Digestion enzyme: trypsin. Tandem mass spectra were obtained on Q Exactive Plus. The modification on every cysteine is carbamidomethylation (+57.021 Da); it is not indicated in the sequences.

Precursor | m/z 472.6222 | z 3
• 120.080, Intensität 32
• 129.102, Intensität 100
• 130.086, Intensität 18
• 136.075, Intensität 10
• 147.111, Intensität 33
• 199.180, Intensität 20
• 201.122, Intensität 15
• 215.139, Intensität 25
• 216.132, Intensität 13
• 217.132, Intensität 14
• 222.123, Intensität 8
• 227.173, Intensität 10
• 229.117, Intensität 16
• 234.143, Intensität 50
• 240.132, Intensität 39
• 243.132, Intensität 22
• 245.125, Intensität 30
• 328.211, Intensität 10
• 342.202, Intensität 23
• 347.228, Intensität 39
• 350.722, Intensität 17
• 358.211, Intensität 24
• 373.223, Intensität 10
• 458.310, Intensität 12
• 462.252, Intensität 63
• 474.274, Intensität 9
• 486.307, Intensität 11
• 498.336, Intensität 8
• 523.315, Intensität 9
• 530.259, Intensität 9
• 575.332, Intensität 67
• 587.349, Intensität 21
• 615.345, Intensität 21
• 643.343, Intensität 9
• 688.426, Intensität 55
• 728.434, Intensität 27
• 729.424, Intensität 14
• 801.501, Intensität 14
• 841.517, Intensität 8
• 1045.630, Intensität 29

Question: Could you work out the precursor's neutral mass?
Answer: 1414.845 Da = 3 × (m/z − 1.00728).

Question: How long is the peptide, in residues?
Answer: The peptide has 12 residues.

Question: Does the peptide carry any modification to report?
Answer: Nope.

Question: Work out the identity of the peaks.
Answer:
y1 147.111
y2 234.143
y3 347.228
y4 462.252
y5 575.332
y6 688.426
y7 801.501
y9 1045.630
y9 2+ 523.315
b2 243.132
b5 615.345
b6 728.434
b7 841.517
y1-H2O 129.102
y1-NH3 130.086
y2-H2O 216.132
a2 215.139
a5 587.349
int(IL-CO) 199.180
int(LS) 201.122
int(PF-CO) 217.132
int(IL) 227.173
int(LD) 229.117
int(PF) 245.125
int(LLD) 342.202
int(PFI) 358.211
int(KPF) 373.223
int(KPFI) 486.307
Imm-F 120.080

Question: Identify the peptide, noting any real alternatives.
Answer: IEKPFILLDLSK
Est. probability: 0.99

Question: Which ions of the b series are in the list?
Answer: b2, b5, b6 and b7.

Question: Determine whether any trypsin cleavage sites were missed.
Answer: No site was missed.